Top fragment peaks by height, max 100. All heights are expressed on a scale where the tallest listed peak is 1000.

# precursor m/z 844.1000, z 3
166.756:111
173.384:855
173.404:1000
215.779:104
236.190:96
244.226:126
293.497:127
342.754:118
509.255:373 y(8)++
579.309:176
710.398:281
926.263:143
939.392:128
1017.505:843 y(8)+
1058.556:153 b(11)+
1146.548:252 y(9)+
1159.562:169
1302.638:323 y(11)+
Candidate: VLDGAVAVFDAVAGVEPQ[Deamidated]TETVWR (confidence 50%)

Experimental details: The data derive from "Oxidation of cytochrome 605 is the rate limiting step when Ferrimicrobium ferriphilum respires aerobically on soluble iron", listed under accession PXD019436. Sample origin: Ferrimicrobium acidiphilum DSM 19497. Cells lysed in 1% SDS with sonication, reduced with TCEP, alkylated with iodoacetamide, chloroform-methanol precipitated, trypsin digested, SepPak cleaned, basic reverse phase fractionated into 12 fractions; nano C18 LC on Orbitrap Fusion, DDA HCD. Proteins were proteolysed with trypsin. Spectra were acquired by HCD fragmentation; the instrument was Orbitrap Fusion.